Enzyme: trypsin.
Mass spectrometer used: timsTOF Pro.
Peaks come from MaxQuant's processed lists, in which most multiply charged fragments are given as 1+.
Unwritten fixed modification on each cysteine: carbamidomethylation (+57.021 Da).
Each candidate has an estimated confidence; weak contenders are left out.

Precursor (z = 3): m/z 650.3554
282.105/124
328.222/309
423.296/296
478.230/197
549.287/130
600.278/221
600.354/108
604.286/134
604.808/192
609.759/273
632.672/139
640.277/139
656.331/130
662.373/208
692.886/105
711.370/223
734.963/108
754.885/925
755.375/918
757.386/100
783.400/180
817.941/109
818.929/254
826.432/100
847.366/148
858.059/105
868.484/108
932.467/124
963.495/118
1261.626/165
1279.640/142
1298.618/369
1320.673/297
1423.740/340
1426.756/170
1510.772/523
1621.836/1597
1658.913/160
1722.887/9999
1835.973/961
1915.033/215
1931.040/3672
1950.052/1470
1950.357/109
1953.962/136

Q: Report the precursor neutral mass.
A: Neutral mass = 3 × (m/z − 1.00728) = 1948.044 Da.

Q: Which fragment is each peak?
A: 328.222: b3; 423.296: b4-H2O; 549.287: y4; 662.373: y5; 711.370: y12²⁺; 754.885: y13²⁺; 1320.673: y11; 1621.836: y14; 1722.887: y15; 1835.973: y16

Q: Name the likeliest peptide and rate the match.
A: ILTISTLSASHYILM[Oxidation]NR
Certainty: confident

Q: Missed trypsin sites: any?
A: None were missed.